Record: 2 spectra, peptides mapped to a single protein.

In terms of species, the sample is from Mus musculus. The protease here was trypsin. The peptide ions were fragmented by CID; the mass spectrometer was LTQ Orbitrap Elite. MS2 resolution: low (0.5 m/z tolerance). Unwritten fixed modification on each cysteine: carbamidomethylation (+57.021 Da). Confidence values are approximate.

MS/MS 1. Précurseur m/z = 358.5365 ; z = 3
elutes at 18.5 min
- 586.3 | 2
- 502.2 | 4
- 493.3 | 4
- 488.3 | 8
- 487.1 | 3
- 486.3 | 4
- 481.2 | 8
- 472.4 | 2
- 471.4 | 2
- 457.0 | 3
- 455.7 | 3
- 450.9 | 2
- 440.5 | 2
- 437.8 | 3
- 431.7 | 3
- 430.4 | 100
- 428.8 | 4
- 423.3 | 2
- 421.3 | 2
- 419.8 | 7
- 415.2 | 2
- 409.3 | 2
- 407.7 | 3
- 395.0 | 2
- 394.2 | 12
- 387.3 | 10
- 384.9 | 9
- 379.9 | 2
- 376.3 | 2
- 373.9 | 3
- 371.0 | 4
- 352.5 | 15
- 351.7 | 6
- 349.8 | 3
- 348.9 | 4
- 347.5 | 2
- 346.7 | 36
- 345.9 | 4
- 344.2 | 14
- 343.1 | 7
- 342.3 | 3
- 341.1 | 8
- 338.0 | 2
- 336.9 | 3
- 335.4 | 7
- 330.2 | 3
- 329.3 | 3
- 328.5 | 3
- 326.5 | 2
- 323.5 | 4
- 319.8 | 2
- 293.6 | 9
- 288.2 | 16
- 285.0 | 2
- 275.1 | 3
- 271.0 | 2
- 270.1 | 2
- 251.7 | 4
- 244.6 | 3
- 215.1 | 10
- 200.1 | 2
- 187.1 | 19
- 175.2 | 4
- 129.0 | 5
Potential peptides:
1. AKEQETVLR: very high, 99%
Interpreted peaks: 175.2 y1; 200.1 b2; 288.2 y2; 293.6 b5^2; 344.2 b6^2; 384.9 b7-18^2; 387.3 y3; 394.2 b7^2; 488.3 y4; 586.3 b5

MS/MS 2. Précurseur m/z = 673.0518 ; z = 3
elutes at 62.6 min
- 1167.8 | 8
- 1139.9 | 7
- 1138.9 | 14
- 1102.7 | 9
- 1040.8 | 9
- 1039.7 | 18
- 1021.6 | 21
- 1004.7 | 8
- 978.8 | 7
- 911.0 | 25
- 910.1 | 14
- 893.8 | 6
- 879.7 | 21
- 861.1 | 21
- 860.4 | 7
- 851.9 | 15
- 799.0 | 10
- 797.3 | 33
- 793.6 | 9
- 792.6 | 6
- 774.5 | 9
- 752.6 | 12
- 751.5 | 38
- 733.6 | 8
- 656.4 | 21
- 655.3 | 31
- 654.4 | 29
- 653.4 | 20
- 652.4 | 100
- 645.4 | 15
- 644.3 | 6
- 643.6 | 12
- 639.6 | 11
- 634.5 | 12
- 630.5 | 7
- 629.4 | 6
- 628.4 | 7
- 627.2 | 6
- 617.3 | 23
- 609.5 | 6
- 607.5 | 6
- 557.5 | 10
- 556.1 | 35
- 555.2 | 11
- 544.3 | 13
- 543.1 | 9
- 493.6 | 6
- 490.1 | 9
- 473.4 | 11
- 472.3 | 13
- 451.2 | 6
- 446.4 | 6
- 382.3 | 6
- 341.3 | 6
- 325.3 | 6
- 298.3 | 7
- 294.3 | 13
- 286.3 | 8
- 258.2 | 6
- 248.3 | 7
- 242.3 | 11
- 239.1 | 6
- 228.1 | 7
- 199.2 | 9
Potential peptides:
1. TPVQEEIIEVKVPAVHTK: very high, 99%
Interpreted peaks: 199.2 b2; 248.3 y2; 298.3 b3; 490.1 y9^2; 555.2 b5 or y5; 639.6 y17^3; 652.4 y6; 653.4 y6 13C; 733.6 y7-18; 751.5 y7; 752.6 y7 13C; 860.4 y15^2; 879.7 y8; 910.1 y16^2; 978.8 y9; 1021.6 b9-18; 1039.7 b9; 1040.8 b9 13C

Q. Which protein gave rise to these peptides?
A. Titin (Ttn, A2ASS6).